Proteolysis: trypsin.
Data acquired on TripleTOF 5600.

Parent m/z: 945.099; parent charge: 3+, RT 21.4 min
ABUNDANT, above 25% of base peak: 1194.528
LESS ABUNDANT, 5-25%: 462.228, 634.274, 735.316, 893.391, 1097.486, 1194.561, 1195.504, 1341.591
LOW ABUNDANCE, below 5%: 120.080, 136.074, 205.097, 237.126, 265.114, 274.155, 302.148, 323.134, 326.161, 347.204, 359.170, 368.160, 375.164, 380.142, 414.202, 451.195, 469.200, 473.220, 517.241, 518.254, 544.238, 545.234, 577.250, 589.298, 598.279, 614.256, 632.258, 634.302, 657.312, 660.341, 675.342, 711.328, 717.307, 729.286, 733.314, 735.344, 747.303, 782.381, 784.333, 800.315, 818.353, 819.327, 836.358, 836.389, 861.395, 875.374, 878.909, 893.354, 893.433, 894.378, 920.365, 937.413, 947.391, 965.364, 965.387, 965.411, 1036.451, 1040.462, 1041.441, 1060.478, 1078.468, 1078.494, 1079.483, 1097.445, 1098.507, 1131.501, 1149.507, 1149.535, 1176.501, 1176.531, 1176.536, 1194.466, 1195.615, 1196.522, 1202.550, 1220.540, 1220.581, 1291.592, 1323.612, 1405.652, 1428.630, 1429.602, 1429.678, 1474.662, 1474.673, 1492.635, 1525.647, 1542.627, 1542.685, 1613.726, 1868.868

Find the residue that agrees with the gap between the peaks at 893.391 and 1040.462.
The distance between the peaks is 147.071, which fits the residue mass of phenylalanine (F), 147.068.

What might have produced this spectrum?
#1 GFYTYDAFIAAANSFPGFGTTGDDTAR, 0.99

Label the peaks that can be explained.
{"120.080": "imm. F", "136.074": "imm. Y", "205.097": "b2", "302.148": "int FPG", "347.204": "y3", "359.170": "int PGFG", "368.160": "b3", "380.142": "int TYD", "451.195": "b4-18", "462.228": "y4", "469.200": "b4", "577.250": "y5", "614.256": "b5-18", "634.274": "y6", "717.307": "y7-18", "729.286": "b6-18", "735.316": "y7", "747.303": "b6", "800.315": "b7-18", "818.353": "y8-18", "836.389": "y8", "875.374": "y9-18", "893.391": "y9", "937.413": "a8", "947.391": "b8-18", "965.411": "b8", "1040.462": "y10", "1060.478": "b9-18", "1078.494": "b9", "1079.483": "y11-18", "1097.486": "y11", "1131.501": "b10-18", "1149.535": "b10", "1176.531": "y12-18", "1194.528": "y12", "1202.550": "b11-18", "1220.581": "b11", "1291.592": "b12", "1323.612": "y13-18", "1341.591": "y13", "1405.652": "b13", "1428.630": "y14", "1474.662": "b14-18", "1525.647": "y15-17", "1542.685": "y15", "1613.726": "y16", "1868.868": "y19"}